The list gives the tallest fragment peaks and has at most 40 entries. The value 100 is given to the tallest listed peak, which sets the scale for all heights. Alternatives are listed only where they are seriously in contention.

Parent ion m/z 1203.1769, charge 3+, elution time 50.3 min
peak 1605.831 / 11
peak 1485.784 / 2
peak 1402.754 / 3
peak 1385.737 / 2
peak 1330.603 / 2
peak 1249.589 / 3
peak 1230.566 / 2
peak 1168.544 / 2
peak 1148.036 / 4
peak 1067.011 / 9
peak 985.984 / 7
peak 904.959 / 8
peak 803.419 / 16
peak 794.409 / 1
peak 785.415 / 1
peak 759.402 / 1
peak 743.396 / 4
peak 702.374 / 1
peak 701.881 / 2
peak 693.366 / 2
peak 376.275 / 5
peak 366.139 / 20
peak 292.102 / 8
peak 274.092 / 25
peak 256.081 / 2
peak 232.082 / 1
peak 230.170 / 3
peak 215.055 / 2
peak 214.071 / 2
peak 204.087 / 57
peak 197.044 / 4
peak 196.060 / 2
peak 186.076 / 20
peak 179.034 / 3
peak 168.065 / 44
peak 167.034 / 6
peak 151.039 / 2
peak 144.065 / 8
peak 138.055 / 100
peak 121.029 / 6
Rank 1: (+229.16)-N(+2204.77)ATQHMDK(+229.16) (strong)
PTMs: a TMT 6/10/11-plex tag on the N-terminus, an N-glycan of composition HexNAc4Hex5NeuAc2 on N1 and a TMT 6/10/11-plex tag on K8
Chemical formula: C137[13C]8H237N21[15N]2O79S
Matched intensity: 87%
Bond coverage: 2 of 7
Observed mass: 3606.509 Da
Order not fixed by the main ion series: N1-Q4, H5-D7
Ion assignments: 376.275 y1, 759.402 y4, 138.055 HexNAc fragment oxonium, 144.065 HexNAc fragment oxonium, 168.065 HexNAc-2H2O oxonium, 186.076 HexNAc-H2O oxonium, 204.087 HexNAc oxonium, 274.092 NeuAc-H2O oxonium, 292.102 NeuAc oxonium, 366.139 HexHexNAc oxonium, 701.881 Y0(2+), 803.419 Y1(2+), 904.959 Y2(2+), 985.984 Y3(2+), 1067.011 Y4(2+), 1148.036 Y5(2+), 1402.754 Y0, 1605.831 Y1, 230.170 whole tag

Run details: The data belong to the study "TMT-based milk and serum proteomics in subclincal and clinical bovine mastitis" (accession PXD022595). Biological source: Bos taurus. Recorded for this sample: material: serum. The protein sample was treated with trypsin for digestion. The experiment used Q Exactive as its mass spectrometer.